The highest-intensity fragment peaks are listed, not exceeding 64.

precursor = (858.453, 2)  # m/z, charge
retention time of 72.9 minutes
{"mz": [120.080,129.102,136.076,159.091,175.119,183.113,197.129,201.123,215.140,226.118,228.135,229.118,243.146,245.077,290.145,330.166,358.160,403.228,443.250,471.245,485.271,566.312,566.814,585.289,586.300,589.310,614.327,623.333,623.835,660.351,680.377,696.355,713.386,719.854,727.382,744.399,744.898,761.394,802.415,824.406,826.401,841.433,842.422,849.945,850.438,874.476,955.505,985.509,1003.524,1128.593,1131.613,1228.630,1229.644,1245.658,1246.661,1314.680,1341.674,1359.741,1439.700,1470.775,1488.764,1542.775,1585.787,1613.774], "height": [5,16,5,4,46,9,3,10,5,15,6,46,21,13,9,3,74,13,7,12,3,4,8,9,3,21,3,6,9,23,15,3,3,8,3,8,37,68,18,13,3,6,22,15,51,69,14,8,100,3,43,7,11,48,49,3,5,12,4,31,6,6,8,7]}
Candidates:
1. LDELNKEITAWLDR	high, 99%
Mods: none
Monoisotopic mass: 1714.8890 Da
Explained intensity: 77%
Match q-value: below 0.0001
From protein: methionine--tRNA ligase (SMACR_05195, A0A8S8ZUZ7)
Species: Sordaria macrospora
Observed mass: 1714.891 Da
Peak annotations:
- y1, 175.119
- y2, 290.145
- y3, 403.228
- y4, 589.310
- y5, 660.351
- y6, 761.394
- y7, 874.476
- y8, 1003.524
- y9, 1131.613
- y9++, 566.312
- y10, 1245.658
- y10++, 623.333
- y12++, 744.399
- b2, 229.118
- b3, 358.160
- b4, 471.245
- b5, 585.289
- b6, 713.386
- b7, 842.422
- b8, 955.505
- y8-H2O, 985.509
- y10-NH3, 1228.630
- y10-H2O++, 614.327
- y12-NH3, 1470.775
- y13-NH3, 1585.787
- b6-NH3, 696.355
- b7-H2O, 824.406
- a2, 201.123
- a3, 330.166
- a4, 443.250
- precursor-NH3++, 849.945
- internal IT-H2O, 197.129
- internal IT, 215.140
- internal LN, 228.135
- internal NK, 243.146
- internal DE, 245.077
- internal ELNK, 485.271
- imm W, 159.091
- y10-NH3 M+1, 1229.644
- y10 M+1, 1246.661

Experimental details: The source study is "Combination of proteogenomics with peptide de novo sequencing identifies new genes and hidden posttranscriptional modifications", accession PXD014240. The material is from Sordaria macrospora. Experimental condition: strain: R19027 (wild type); genotype: wild type; genome: PRJNA391581; material: mycelium; time: 7 days; medium: BMM liquid medium; method: trypsin digestion, pH 8. The enzyme used for digestion was trypsin.